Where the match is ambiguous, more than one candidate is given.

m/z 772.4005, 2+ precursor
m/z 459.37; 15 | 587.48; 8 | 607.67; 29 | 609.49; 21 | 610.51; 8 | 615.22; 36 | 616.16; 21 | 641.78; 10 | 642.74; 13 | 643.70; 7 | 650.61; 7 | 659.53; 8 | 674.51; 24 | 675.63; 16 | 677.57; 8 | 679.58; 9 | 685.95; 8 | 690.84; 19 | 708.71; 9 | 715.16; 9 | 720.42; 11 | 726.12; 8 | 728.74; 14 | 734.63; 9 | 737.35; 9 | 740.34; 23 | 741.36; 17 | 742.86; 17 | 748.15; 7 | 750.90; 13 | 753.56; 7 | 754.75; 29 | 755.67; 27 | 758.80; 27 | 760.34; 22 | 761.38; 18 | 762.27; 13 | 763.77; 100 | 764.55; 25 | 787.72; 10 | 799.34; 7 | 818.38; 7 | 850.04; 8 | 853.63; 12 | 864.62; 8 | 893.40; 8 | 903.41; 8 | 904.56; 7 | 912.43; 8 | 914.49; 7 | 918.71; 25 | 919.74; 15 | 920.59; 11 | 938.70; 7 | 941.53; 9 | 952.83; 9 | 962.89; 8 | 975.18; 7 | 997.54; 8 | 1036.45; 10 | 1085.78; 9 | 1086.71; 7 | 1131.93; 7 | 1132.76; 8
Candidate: QGGGLNVMISGAPASGK (99%)
PTMs: none; Calculated monoisotopic mass: 1542.7824 Da; Precursor mass error: +2.6 ppm; Explained intensity: 30%; Bonds covered: 6 of 16; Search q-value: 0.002; Neutral mass: 1542.786 Da; Order not fixed by the main ion series: G2-V7, G11-A12, P13-K17
Ions assigned: 459.37 (y5) | 587.48 (y7) | 609.49 (b7-NH3) | 610.51 (b7-NH3 iso1) | 674.51 (y8) | 708.71 (y16^2) | 763.77 (p-H2O^2) | 787.72 (y9) | 853.63 (b9-NH3) | 918.71 (y10) | 919.74 (y10 iso1) | 997.54 (b11-NH3) | 1085.78 (b12) | 1086.71 (b12 iso1)

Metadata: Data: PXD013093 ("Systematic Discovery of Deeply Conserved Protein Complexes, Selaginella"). Taxonomy: Selaginella moellendorffii. Conditions of this sample: run type: fraction series; material: green tissue; extract: native protein extract, size exclusion chromatography; fraction: SEC fraction 04. The protease here was trypsin. MS used: Orbitrap Fusion Lumos. Fragment m/z values are accurate only to about 0.5.